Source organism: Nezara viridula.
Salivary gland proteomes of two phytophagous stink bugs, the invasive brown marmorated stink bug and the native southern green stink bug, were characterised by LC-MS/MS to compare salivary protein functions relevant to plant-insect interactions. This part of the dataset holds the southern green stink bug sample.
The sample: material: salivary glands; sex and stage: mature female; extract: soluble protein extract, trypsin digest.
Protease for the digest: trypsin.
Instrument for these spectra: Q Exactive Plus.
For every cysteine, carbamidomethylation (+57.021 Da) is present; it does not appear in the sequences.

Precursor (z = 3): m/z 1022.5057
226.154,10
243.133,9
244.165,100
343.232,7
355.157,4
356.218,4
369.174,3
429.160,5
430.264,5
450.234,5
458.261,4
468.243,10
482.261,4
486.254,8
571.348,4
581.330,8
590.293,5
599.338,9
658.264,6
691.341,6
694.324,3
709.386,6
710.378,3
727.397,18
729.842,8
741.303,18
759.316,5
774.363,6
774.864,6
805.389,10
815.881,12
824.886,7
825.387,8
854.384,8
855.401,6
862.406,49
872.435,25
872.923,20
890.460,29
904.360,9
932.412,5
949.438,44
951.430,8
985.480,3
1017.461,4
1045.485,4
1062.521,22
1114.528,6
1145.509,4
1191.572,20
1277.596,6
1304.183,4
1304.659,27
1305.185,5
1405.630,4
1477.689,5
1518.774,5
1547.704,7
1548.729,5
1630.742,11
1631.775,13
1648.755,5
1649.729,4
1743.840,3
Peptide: EGVSLLQYPTDDSAATILELSGNTCSVPK, 99%
Chemical formula: C131H213N33O49S
Theoretical neutral mass: 3064.4911 Da
Error: +1.4 ppm
Bonds covered: 18 of 28
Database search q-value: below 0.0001
From protein: Rab proteins geranylgeranyltransferase component A (NEZAVI_LOCUS7617, A0A9P0H9H1)
Protein positions: 372-400
Order taken from the database: E1-L5, P9-S13, P28-K29
Marked peaks:
226.154,10 [y2-18]
243.133,9 [LE internal]
244.165,100 [y2]
343.232,7 [y3]
355.157,4 [b4-18]
356.218,4 [ILE internal]
369.174,3 [unassigned]
429.160,5 [PTDD internal]
430.264,5 [y4]
450.234,5 [unassigned]
458.261,4 [a5]
468.243,10 [b5-18]
482.261,4 [unassigned]
486.254,8 [b5]
571.348,4 [unassigned]
581.330,8 [b6-18]
590.293,5 [y5]
599.338,9 [b6]
658.264,6 [unassigned]
691.341,6 [y6]
694.324,3 [unassigned]
709.386,6 [b7-18]
710.378,3 [b7-17]
727.397,18 [b7]
729.842,8 [unassigned]
741.303,18 [unassigned]
759.316,5 [unassigned]
774.363,6 [unassigned]
774.864,6 [unassigned]
805.389,10 [y7]
815.881,12 [unassigned]
824.886,7 [unassigned]
825.387,8 [unassigned]
854.384,8 [unassigned]
855.401,6 [unassigned]
862.406,49 [y8]
872.435,25 [unassigned]
872.923,20 [unassigned]
890.460,29 [b8]
904.360,9 [unassigned]
932.412,5 [y9-17]
949.438,44 [y9]
951.430,8 [unassigned]
985.480,3 [unassigned]
1017.461,4 [unassigned]
1045.485,4 [y10-17]
1062.521,22 [y10]
1114.528,6 [unassigned]
1145.509,4 [unassigned]
1191.572,20 [y11]
1277.596,6 [unassigned]
1304.183,4 [unassigned]
1304.659,27 [y12]
1305.185,5 [unassigned]
1405.630,4 [b13]
1477.689,5 [unassigned]
1518.774,5 [y14]
1547.704,7 [b15]
1548.729,5 [unassigned]
1630.742,11 [b16-18]
1631.775,13 [unassigned]
1648.755,5 [b16]
1649.729,4 [unassigned]
1743.840,3 [b17-18]